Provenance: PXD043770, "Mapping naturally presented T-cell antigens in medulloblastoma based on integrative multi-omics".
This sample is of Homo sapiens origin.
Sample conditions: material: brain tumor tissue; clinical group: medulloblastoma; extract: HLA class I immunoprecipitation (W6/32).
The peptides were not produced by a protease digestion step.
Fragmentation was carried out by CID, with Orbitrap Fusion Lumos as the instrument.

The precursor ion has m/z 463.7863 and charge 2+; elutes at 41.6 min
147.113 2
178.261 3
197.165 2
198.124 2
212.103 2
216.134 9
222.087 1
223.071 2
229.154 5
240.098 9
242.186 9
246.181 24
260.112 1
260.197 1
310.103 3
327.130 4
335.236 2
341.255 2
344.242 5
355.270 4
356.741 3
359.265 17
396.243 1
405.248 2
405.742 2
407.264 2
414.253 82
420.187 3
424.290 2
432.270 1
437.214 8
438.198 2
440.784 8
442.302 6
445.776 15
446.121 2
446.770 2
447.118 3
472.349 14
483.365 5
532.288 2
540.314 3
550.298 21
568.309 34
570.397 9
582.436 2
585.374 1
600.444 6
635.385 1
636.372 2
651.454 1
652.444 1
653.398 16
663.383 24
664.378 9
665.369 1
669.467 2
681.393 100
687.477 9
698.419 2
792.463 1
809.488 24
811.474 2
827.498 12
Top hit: (-17.03)-QQSKILKV [99%]
Mods: cyclisation to pyroglutamate on the N-terminus
Calculated mass: 925.5597 Da
Mass error: -1.7 ppm
Bonds covered: 6 of 7
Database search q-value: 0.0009
Neutral mass: 925.558 Da
Residues whose order the peaks leave open: Q1-Q2
Annotation: y2 at 246.181 | y3 at 359.265 | y4 at 472.349 | y5 at 600.444 | y6 at 687.477 | y6^2 at 344.242 | b2 at 240.098 | b3 at 327.130 | b5 at 568.309 | b6 at 681.393 | b7 at 809.488 | b7^2 at 405.248 | y2-NH3 at 229.154 | y3-H2O at 341.255 | y6-H2O at 669.467 | y6-H2O^2 at 335.236 | b2-H2O at 222.087 | b2-NH3 at 223.071 | b3-NH3 at 310.103 | b4-H2O at 437.214 | b4-NH3 at 438.198 | b5-H2O at 550.298 | b6-H2O at 663.383 | b7-NH3 at 792.463 | b7-H2O^2 at 396.243 | a2 at 212.103 | a5 at 540.314 | a6 at 653.398 | internal SK-H2O at 198.124 | internal SK at 216.134 | internal KI at 242.186 | internal KIL at 355.270 | internal SKIL at 442.302 | internal KILK at 483.365